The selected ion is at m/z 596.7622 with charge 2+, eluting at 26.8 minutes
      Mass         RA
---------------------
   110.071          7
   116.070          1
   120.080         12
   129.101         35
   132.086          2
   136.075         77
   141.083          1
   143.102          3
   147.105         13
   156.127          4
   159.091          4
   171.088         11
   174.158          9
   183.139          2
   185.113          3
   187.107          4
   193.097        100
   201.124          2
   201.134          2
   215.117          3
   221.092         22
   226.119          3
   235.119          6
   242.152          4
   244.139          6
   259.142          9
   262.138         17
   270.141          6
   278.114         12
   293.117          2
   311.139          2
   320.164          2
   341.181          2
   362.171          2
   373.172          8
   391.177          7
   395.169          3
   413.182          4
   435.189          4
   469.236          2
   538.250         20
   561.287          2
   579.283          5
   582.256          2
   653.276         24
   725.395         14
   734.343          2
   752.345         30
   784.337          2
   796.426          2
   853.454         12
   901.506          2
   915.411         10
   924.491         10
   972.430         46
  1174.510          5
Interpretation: GYGYVDFEDK
Posterior probability: 99%
Competing matches: -
Modifications: none; Mass error: +1.2 ppm; Share of listed intensity explained: 69%; Backbone bonds with an ion: 6 of 9
Fragment assignments:
mz,ion
120.08,immonium F
129.10,y1-H2O
136.08,immonium Y
193.10,a2
221.09,b2
262.14,y2
278.11,b3
362.17,internal-VDF
373.17,y3-H2O
435.19,internal-GYVD
538.25,y4
653.28,y5
752.35,y6
784.34,b7-H2O
915.41,y7
972.43,y8

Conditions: Proteins were digested with trypsin.